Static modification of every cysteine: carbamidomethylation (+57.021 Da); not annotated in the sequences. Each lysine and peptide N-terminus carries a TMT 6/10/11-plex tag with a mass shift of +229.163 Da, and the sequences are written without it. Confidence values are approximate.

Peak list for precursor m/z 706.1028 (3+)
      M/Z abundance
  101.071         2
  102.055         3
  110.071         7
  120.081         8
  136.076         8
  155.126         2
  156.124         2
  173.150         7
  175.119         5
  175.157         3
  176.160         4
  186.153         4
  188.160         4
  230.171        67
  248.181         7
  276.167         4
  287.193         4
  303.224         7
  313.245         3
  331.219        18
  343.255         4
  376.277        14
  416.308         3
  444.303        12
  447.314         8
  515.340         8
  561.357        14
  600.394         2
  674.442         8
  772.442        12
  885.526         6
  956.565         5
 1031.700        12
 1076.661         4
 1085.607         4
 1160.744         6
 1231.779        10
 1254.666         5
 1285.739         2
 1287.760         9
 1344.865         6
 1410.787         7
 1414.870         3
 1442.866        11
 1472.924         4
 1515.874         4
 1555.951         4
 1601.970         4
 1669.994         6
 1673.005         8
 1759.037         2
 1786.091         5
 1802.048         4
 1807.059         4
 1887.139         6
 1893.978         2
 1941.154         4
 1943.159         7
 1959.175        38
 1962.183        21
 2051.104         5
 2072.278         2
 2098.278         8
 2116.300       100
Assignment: TIAEQLAEKINAK
Est. probability: 0.99
Other possibilities: none
Elemental formula: C86[13C]12H169N20[15N]3O27 | Error: -0.3 ppm | Matched intensity: 64% | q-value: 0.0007
What each peak is:
* 101.071 = immonium Q
* 102.055 = immonium E
* 230.171 = whole tag
* 303.224 = a1
* 331.219 = b1
* 376.277 = y1
* 416.308 = a2
* 444.303 = b2
* 447.314 = y2
* 515.340 = b3
* 561.357 = y3
* 600.394 = int(EKI)
* 674.442 = y4
* 772.442 = b5
* 885.526 = b6
* 956.565 = b7
* 1031.700 = y5
* 1085.607 = b8
* 1160.744 = y6
* 1231.779 = y7
* 1344.865 = y8
* 1414.870 = a9
* 1442.866 = b9
* 1472.924 = y9
* 1555.951 = b10
* 1601.970 = y10
* 1669.994 = b11
* 1673.005 = y11
* 1786.091 = y12
* 2116.300 = p

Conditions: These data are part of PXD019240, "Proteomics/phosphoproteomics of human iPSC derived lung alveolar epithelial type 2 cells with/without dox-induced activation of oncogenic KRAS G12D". Sample organism: Homo sapiens. The sample: strain: iPSC line with NKX2-1 GFP and SFTPC tdTomato reporters; material: iPSC-derived alveolar epithelial type 2 cells; genotype: doxycycline-inducible KRAS G12D in AAVS1; extract: whole proteome; tmt mix: doxycycline vs vehicle. Peptides were produced with trypsin as the protease. Data acquired on Q Exactive HF-X. Multiply charged fragments may be listed at their singly charged m/z, since the data were charge-deconvoluted.